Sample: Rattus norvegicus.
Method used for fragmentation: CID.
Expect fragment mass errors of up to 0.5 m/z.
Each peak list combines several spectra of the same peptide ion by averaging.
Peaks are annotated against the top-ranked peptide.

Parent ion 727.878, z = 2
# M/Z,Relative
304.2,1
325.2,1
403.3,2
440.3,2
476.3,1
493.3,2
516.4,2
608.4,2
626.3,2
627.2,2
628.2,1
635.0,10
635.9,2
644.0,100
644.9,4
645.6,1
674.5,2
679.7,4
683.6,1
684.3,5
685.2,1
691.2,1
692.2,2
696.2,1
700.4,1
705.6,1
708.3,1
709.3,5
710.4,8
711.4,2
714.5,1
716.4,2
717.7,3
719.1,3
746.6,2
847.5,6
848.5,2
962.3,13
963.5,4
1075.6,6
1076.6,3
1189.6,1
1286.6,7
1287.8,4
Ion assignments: 516.4 is y4, 635.0 is y11-H2O++, 644.0 is y11++, 679.7 is y12++, 709.3 is b7, 719.1 is p-H2O++, 746.6 is y6, 847.5 is y7, 848.5 is y7 isotope, 962.3 is y8, 1075.6 is y9, 1076.6 is y9 isotope, 1286.6 is y11
Possible sequences:
- PAPNIDTTELVER, probability 99%
Chemical formula: C62H103N17O23
Cleavages seen: 7 of 12
Protein's organism: Rattus norvegicus